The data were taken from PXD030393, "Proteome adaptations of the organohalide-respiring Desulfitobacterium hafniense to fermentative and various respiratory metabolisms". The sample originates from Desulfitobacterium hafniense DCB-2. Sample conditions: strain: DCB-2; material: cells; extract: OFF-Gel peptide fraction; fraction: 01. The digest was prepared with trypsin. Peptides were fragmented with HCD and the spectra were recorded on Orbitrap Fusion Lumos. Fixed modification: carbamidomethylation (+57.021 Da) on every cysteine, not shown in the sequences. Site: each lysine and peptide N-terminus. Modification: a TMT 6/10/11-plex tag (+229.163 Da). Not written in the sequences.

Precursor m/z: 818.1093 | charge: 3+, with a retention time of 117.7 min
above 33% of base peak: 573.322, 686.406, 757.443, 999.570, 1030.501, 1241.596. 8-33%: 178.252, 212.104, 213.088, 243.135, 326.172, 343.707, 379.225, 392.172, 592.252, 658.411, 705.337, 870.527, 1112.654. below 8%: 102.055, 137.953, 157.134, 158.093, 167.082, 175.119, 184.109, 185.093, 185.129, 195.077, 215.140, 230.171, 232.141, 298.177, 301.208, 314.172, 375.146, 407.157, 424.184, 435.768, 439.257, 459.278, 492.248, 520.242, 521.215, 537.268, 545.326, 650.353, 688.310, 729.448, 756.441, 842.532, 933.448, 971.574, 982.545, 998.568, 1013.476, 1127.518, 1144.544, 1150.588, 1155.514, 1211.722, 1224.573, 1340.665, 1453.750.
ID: AGTNLALELVPNPDILAECGR (confidence 99%)
Precursor error: +2.7 ppm
Bond coverage: 18 of 20
From protein: Coenzyme A biosynthesis bifunctional protein CoaBC (coaBC, B8FSC0)
Location: 292-312
Species: Desulfitobacterium hafniense
Precursor neutral mass: 2451.306 Da
Annotation:
102.055,imm E
157.134,internal LA-CO
158.093,y1-NH3
175.119,y1
184.109,internal PN-CO
185.093,internal PD-CO
185.129,internal LA
212.104,internal PN
213.088,internal PD
215.140,internal LE-CO
230.171,whole tag
232.141,y2
243.135,internal LE
301.208,b1
314.172,internal ALE
326.172,internal PDI
375.146,y3-NH3
392.172,y3
424.184,internal PNPD
439.257,internal ELVP
459.278,b3
521.215,y4
537.268,internal PNPDI
545.326,a4
573.322,b4
592.252,y5
650.353,internal PNPDIL
658.411,a5
686.406,b5
688.310,y6-NH3
705.337,y6
729.448,a6
757.443,b6
842.532,a7
870.527,b7
933.448,y8
971.574,a8
982.545,b8-NH3
999.570,b8
1013.476,y9-NH3
1030.501,y9
1112.654,b9
1127.518,y10-NH3
1144.544,y10
1211.722,b10
1224.573,y11-NH3
1241.596,y11
1340.665,y12
1453.750,y13